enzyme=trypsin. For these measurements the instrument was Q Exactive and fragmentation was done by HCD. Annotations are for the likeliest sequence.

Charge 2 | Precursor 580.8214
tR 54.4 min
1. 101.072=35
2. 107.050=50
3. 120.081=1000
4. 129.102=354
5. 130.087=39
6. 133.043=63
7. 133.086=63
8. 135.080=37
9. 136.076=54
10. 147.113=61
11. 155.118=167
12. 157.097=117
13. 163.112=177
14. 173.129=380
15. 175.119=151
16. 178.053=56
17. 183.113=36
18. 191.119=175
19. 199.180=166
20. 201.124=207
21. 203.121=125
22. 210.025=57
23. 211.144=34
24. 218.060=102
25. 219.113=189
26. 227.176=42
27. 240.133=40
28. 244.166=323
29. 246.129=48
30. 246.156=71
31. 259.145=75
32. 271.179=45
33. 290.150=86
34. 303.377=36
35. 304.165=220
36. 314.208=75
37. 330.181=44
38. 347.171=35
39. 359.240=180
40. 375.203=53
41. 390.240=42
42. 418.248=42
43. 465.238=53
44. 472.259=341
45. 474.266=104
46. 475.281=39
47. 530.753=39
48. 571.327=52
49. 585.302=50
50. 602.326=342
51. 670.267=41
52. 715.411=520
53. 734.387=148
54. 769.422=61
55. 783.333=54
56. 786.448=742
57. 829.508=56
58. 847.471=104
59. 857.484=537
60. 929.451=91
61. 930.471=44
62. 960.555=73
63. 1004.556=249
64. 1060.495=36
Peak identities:
  101.072 imm. Q
  120.081 imm. F
  129.102 a2
  157.097 b2
  175.119 y1
  191.119 int. FA-CO
  219.113 int. FA
  246.156 y2
  290.150 int. FAA
  304.165 b3
  359.240 y3
  375.203 b4
  474.266 y4
  585.302 y5-NH3
  602.326 y5
  715.411 y6
  769.422 y7-NH3
  786.448 y7
  857.484 y8
  1004.556 y9
Ranking: {"GVFAALQDIAR": "very likely, 90%"}
Mods: none
Calculated mass: 1159.6350 Da
Share of listed intensity explained: 57%
Cleavages seen: 9 of 10
Precursor neutral mass: 1159.628 Da
Probable co-eluting peptide: SIIIYVPMPK, charge 2, m/z 580.84; its peaks: y1 147.113, b2 201.124, y2 244.166, b3 314.208, y4 472.259, y5 571.327, y6 734.387, y7 847.471, y8 960.555